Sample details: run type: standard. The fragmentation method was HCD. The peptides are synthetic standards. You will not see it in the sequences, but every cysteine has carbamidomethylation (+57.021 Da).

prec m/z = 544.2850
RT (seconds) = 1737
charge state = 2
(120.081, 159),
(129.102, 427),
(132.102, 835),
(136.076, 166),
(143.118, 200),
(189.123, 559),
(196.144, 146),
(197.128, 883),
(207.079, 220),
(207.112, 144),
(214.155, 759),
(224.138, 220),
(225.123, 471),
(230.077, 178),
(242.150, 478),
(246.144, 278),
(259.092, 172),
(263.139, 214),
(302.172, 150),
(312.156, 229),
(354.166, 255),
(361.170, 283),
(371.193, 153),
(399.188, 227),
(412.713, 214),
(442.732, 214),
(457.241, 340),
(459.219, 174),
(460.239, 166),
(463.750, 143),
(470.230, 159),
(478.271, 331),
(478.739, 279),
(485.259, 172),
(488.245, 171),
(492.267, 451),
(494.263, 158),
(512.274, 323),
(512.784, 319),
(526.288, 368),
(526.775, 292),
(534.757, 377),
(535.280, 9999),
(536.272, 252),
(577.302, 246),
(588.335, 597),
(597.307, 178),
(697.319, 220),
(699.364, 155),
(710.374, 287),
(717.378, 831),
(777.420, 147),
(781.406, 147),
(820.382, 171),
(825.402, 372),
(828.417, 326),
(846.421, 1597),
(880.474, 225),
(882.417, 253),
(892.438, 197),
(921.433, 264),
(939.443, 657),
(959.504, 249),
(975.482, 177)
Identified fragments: 535.280 p-H2O++, 846.421 y_8, 132.102 y_1, 717.378 y_7, 214.155 a_2, 939.443 b_9-NH3, 588.335 y_6, 189.123 y_2, 242.150 b_2, 225.123 b_2-NH3, 825.402 b_7-NH3, 828.417 y_8-H2O, 710.374 b_6-NH3, 361.170 y_4, 478.739 b_9++, 246.144 y_3, 354.166 b_3-NH3, 882.417 b_8-NH3, 959.504 y_9, 224.138 b_2-H2O, 412.713 b_7-H2O++, 230.077 internal-DGG, 259.092 internal-EE, 460.239 y_5, 699.364 y_7-H2O, 371.193 b_3
Peptide call: QLEEKVDGGI (0.99)
Chemical formula: C46H78N12O18
Calculated monoisotopic mass: 1086.5557 Da
Mass error: -0.2 ppm
Explained intensity: 69%